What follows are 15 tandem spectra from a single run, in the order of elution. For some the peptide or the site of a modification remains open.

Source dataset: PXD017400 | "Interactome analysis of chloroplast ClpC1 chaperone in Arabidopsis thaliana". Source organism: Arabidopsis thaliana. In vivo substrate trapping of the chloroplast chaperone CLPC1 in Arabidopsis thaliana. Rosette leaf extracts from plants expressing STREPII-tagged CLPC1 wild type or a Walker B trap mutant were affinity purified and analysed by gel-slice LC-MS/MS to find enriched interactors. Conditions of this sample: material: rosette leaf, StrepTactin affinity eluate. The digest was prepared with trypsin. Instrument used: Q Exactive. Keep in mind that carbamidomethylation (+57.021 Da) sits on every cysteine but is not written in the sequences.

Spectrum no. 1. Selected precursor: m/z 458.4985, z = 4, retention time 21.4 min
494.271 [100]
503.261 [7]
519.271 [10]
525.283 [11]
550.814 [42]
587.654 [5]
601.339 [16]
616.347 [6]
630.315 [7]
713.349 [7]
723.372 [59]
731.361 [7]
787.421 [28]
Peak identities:
- y4+, 503.26
- y5+ +I, 616.35
- y8++ +SQR, 494.27
- y9++ +L, 550.81
- y10++ +T, 601.34
- y12++ +DE, 723.37
- y13++ +K, 787.42
- y13+++, 525.28
- b6+, 630.32
- b7+ +T, 731.36
- b7-H2O+, 713.35
Candidate sequences: {"ASVKDETLSQRIEQAR": "90%"}
Modified residues: none | Formula: C75H131N25O28 | Explained intensity: 95% | Protein: Protein CHLORORESPIRATORY REDUCTION 41, chloroplastic (CRR41, Q9C685) | Order not shown by the fragments: A1-V3, D5-E6, S9-R11, E13-R16

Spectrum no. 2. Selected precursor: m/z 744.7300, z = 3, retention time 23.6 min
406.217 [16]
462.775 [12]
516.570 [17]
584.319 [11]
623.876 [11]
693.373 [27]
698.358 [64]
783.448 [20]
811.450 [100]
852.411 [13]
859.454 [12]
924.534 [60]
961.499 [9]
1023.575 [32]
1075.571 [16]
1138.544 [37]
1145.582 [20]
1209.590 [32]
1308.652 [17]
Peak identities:
- y7+, 852.41
- y10+ +NTA, 1138.54
- y11+ +A, 1209.59
- y12+ +V, 1308.65
- b5+, 584.32
- b6+ +N, 698.36
- b7+ +I, 811.45
- b7++, 406.22
- b8+ +L, 924.53
- b8++, 462.78
- b9+ +V, 1023.58
- y8-CH4SO+, 859.45
- y11-CH4SO+, 1145.58
- a7+, 783.45
Candidate sequences: {"RIENANILVANTAM(ox)DTDKVK": "90%"}
Modified residues: oxidation on M14 | Formula: C93H162N28O33S | Explained intensity: 85% | Protein: T-complex protein 1 subunit beta (CCT2, Q940P8) | Order not shown by the fragments: R1-A5, N11-A13, M14-K20

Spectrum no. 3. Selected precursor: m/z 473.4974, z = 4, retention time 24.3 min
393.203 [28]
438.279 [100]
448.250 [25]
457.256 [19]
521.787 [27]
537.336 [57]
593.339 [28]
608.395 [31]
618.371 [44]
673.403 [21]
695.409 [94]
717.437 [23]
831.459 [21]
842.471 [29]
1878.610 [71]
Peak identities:
- y3+ +YKK, 438.28
- y4+ +V, 537.34
- y6+ +SA, 695.41
- y7+ +F, 842.47
- y8++ +A, 457.26
- y9++ +E, 521.79
- y8-H2O++, 448.25
Candidate sequences: {"NNTEYKVEAFSAVYKK": "90%"}
Modified residues: none | Formula: C86H131N21O27 | Explained intensity: 57% | Protein: Small ribosomal subunit protein eS7z (RPS7A, Q9C514) | Order not shown by the fragments: N1-V7, S11-A12, Y14-K16

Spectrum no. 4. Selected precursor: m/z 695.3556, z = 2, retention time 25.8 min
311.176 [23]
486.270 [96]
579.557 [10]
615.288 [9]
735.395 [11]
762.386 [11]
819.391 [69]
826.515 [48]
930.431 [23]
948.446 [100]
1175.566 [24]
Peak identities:
- y4+, 486.27
- y6+ +FE, 762.39
- y7+ +G, 819.39
- y8+ +E, 948.45
- y10+ +NI, 1175.57
- y8-H2O+, 930.43
- b3-H2O+, 311.18
Candidate sequences: {"LTNIEGFEPNQK": "90%"}
Modified residues: none | Formula: C61H96N16O21 | Explained intensity: 82% | Order not shown by the fragments: L1-T2, N3-I4, F7-E8, P9-K12

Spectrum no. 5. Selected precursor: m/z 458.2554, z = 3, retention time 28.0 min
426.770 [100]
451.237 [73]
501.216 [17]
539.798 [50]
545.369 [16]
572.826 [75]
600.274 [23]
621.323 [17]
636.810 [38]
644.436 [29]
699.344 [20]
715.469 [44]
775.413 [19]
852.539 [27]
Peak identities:
- y5+, 545.37
- y6+ +V, 644.44
- y7+ +A, 715.47
- y8+ +H, 852.54
- y8++, 426.77
- y10++ +YE, 572.83
Candidate sequences: {"DIYEHAVVLSVK": "90%"}
Modified residues: none | Formula: C63H101N15O19 | Explained intensity: 53% | Order not shown by the fragments: D1-I2, Y3-E4, V8-K12

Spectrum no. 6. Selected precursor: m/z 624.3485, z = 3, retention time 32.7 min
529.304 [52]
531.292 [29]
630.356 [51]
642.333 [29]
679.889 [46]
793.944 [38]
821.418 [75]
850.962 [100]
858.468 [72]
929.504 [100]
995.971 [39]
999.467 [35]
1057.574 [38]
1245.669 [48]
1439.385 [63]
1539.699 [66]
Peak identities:
- y7+, 630.36
- y9+ +DL, 858.47
- y10+ +A, 929.50
- y11++ +K, 529.30
- y13+ +ST, 1245.67
- y14++ +L, 679.89
- y16++ +DL, 793.94
- y17++ +N, 850.96
Candidate sequences: {"GLNDLLSTKADLGNVAAAK": "90%"}
Modified residues: none | Formula: C80H139N23O28 | Explained intensity: 57% | Order not shown by the fragments: G1-L2, D4-L5, S7-T8, D11-L12, G13-K19

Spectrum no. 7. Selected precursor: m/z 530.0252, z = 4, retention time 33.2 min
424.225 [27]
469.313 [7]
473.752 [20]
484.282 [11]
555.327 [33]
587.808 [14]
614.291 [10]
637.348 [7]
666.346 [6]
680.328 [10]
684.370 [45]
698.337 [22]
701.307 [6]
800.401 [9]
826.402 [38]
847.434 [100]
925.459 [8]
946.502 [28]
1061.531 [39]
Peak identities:
- y4+, 484.28
- y5+ +A, 555.33
- y6+ +E, 684.37
- y7+ +Y, 847.43
- y7++, 424.23
- y8+ +V, 946.50
- y8++, 473.75
- y9+ +D, 1061.53
- y10++ +L, 587.81
- y11++ +V, 637.35
- b6-H2O+, 698.34
- b8-H2O+, 826.40
- b9-H2O+, 925.46
Candidate sequences: {"ESEEKLAGVLDVYEAHLSK": "90%"}
Modified residues: none | Formula: C93H149N23O33 | Explained intensity: 89% | Protein: Glutathione S-transferase F9 (GSTF9, O80852) | Order not shown by the fragments: E1-G8, H16-K19

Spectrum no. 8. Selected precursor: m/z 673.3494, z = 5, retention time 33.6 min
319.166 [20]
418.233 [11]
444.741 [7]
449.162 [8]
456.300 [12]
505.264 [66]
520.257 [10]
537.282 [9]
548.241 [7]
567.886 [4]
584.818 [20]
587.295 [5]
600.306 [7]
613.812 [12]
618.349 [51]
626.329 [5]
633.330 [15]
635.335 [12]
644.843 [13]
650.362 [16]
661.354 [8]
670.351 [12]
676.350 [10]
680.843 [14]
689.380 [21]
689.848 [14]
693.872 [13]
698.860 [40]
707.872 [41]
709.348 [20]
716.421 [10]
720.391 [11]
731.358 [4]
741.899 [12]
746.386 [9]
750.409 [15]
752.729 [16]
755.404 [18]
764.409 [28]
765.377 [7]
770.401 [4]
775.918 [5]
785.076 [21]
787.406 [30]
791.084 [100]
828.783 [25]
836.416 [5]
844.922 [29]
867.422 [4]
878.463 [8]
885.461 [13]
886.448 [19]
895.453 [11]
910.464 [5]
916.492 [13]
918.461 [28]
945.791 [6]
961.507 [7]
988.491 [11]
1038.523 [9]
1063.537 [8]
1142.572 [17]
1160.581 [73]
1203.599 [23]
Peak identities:
- y3+ +DGK, 319.17
- y4+ +V, 418.23
- y5+ +S, 505.26
- y6+ +I, 618.35
- y7+ +A, 689.38
- y11+, 1063.54
- y12+ +P, 1160.58
- y13++ +K, 644.84
- y16++ +ADV, 787.41
- y17++ +D, 844.92
- y18++ +F, 918.46
- b5+, 537.28
- b6+ +L, 650.36
- b13++, 707.87
- b14++ +I, 764.41
- b16++ +FD, 895.45
- b18++ +AD, 988.49
- y12-H2O+, 1142.57
- y17-NH3++, 836.42
- b5-NH3+, 520.26
- b6-NH3+, 633.33
- b9-H2O+, 1038.52
- b11-H2O++, 613.81
- b12-H2O++, 670.35
- b13-H2O++, 698.86
- b14-H2O++, 755.40
- b16-H2O++, 886.45
Candidate sequences: {"QASHLLKYDSTLGIFDADVKPSGETAISVDGK": "90%"}
Modified residues: none | Formula: C148H236N38O51 | Explained intensity: 56% | Order not shown by the fragments: Q1-L5, K7-G13, A17-D18, S22-T25, D30-K32

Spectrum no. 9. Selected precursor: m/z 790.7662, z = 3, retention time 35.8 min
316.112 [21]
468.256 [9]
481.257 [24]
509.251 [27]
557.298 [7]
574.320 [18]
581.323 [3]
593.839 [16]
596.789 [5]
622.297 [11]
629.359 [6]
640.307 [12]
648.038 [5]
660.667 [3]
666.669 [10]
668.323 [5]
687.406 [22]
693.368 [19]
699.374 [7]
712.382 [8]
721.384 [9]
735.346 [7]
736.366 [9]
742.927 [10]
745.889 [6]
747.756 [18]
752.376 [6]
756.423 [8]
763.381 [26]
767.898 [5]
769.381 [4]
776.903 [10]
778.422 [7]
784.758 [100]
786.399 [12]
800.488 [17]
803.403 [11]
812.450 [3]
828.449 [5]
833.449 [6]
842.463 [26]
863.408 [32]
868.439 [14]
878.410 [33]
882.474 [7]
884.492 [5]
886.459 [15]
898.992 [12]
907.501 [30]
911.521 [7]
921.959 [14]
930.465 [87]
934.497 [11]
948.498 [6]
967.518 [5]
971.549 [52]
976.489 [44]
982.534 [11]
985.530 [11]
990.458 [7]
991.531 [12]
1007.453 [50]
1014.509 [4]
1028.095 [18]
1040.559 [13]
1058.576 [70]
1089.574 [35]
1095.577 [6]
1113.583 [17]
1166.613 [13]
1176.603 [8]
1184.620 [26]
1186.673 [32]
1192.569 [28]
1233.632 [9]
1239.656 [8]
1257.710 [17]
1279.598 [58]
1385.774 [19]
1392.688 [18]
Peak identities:
- y5+, 574.32
- y6+ +I, 687.41
- y7+ +I, 800.49
- y9+ +EE, 1058.58
- y10+ +K, 1186.67
- y10++, 593.84
- y11+ +A, 1257.71
- y11++, 629.36
- y13+ +GA, 1385.77
- y14++ +V, 742.93
- y17++ +ETV, 907.50
- y18++ +K, 971.55
- y19++ +I, 1028.10
- y21+++ +GE, 747.76
- b3+ +EGE, 316.11
- b5+ +IK, 557.30
- b8+ +ETV, 886.46
- b9+ +V, 985.53
- b11+ +GA, 1113.58
- b12+ +A, 1184.62
- b14++ +KE, 721.38
- b17++ +EII, 898.99
- b18++ +A, 934.50
- b19++ +N, 991.53
- y8-H2O+, 911.52
- y9-H2O+, 1040.56
- b6-H2O+, 668.32
- b7-H2O+, 769.38
- b8-H2O+, 868.44
- b9-H2O+, 967.52
- b11-H2O+, 1095.58
- b12-H2O+, 1166.61
- b14-H2O++, 712.38
- b15-H2O++, 776.90
- b16-H2O++, 833.45
- b19-H2O++, 982.53
- precursor-H2O+++, 784.76
Candidate sequences: {"EGEIKETVVGAAKEEIIANLEK": "99%"}
Modified residues: none | Formula: C103H176N26O37 | Explained intensity: 49% | Protein: Thioredoxin H3 (TRX3, Q42403) | Order not shown by the fragments: G2-E3, E6-V8, G10-A11, L20-K22

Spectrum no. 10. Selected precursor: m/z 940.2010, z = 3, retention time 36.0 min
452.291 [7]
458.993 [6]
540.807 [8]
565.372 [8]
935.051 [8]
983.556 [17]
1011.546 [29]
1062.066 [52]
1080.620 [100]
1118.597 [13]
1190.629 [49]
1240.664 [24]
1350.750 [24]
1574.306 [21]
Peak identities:
- y9+, 983.56
- y10+ +P, 1080.62
- y10++, 540.81
- y13+ +GNV, 1350.75
- y20++, 1011.55
- y21++ +T, 1062.07
- y22++ +I, 1118.60
- y24++ +GS, 1190.63
- b6-H2O+, 565.37
Candidate sequences: {"LIIVGSITGNTNTLAGNVPPKANLGDLR": "90%"}
Modified residues: none | Formula: C123H212N36O39 | Explained intensity: 82% | Order not shown by the fragments: L1-V4, G5-S6, G9-A15, G16-V18, P20-R28

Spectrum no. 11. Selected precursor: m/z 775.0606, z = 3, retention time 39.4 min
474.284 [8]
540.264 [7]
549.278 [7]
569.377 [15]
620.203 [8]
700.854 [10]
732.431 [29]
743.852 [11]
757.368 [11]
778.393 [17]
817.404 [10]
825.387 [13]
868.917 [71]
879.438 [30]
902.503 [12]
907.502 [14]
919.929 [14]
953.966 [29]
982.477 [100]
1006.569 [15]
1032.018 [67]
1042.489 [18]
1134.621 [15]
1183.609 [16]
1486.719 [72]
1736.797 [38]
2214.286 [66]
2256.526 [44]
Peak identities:
- y8+, 907.50
- y10+ +EF, 1183.61
- y13+ +STD, 1486.72
- y13++, 743.85
- y14++ +Y, 825.39
- y15+ +S, 1736.80
- y15++, 868.92
- y17++ +GI, 953.97
- y18++ +G, 982.48
- y19++ +V, 1032.02
- int. FGLR, 474.28
Candidate sequences: {"IFVGGISYSTDEFGLREAFSK": "90%"}
Modified residues: none | Formula: C107H159N25O33 | Explained intensity: 57% | Order not shown by the fragments: I1-F2, G5-I6, S9-D11, E12-F13, G14-K21

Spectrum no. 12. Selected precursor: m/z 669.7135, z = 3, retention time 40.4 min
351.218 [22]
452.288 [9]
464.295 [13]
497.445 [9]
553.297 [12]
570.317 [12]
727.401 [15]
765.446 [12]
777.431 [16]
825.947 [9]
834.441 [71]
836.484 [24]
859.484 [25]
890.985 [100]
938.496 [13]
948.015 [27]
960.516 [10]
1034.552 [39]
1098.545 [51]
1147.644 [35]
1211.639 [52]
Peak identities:
- y4+, 464.30
- y7+ +TTV, 765.45
- y8+ +A, 836.48
- y10+ +DM(ox), 1098.55
- y11+ +I, 1211.64
- y13++ +NK, 727.40
- y15++ +DV, 834.44
- y16++ +I, 890.99
- y10-CH4SO+, 1034.55
- y11-CH4SO+, 1147.64
Candidate sequences: {"ILIDVNKIDM(ox)ATTVLGFK": "90%"}
Modified residues: oxidation on M10 | Formula: C91H155N21O27S | Explained intensity: 72% | Order not shown by the fragments: D4-V5, N6-K7, D9-M10, T12-V14, L15-K18

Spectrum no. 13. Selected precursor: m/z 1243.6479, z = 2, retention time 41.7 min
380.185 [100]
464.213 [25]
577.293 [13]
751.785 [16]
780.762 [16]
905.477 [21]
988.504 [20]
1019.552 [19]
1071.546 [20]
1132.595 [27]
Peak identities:
- y3+ +PTY, 380.19
- y9+, 1019.55
- b4+, 464.21
- b5+ +I, 577.29
- b9+, 905.48
- b19-H2O++, 988.50
Candidate sequences: {"SVYNITGGIQAYSLKVDPSIPTY": "60%", "none of these": "40%"}

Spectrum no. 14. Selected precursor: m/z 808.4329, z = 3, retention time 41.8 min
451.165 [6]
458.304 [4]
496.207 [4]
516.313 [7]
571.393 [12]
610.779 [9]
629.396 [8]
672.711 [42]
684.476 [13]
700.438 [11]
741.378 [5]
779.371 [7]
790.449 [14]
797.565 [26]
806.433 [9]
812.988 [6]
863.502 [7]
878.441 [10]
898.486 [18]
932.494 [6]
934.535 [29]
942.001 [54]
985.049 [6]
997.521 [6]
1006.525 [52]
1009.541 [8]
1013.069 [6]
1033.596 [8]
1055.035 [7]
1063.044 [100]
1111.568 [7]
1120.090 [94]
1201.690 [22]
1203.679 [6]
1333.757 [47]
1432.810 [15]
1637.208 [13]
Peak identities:
- y5+, 516.31
- y6+ +L, 629.40
- y7+ +A, 700.44
- y8+ +Y, 863.50
- y9+ +A, 934.54
- y10+ +V, 1033.60
- y13+ +GDK, 1333.76
- y14+ +V, 1432.81
- y15++ +F, 790.45
- y17++ +SE, 898.49
- y18++ +S, 942.00
- y19++ +E, 1006.53
- y21++ +LN, 1120.09
- y19-H2O++, 997.52
- y20-NH3++, 1055.04
- y21-NH3++, 1111.57
Candidate sequences: {"AILNESSEFVGDKVAYALAQGLK": "99%"}
Modified residues: none | Formula: C109H175N27O35 | Explained intensity: 55% | Protein: Triosephosphate isomerase, cytosolic (CTIMC, P48491) | Order not shown by the fragments: A1-I2, L3-N4, S7-E8, G11-K13, A19-K23

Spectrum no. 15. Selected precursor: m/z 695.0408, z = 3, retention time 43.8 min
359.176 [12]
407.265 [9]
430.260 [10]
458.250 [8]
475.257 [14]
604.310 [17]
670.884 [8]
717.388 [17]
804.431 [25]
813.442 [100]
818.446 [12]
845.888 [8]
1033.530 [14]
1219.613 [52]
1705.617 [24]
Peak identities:
- y5+, 475.26
- y6+ +E, 604.31
- y7+ +L, 717.39
- y8+ +T, 818.45
- y10+ +SQ, 1033.53
- y11+ +W, 1219.61
- y15++, 813.44
- b4+, 359.18
- b5+ +V, 458.25
- y15-H2O++, 804.43
- int. VPPL, 407.27
Candidate sequences: {"AMVGVPPLVWSQTLEAAASR": "90%"}
Modified residues: none | Formula: C93H151N25O27S | Explained intensity: 85% | Order not shown by the fragments: A1-G4, P6-V9, S11-Q12, A16-R20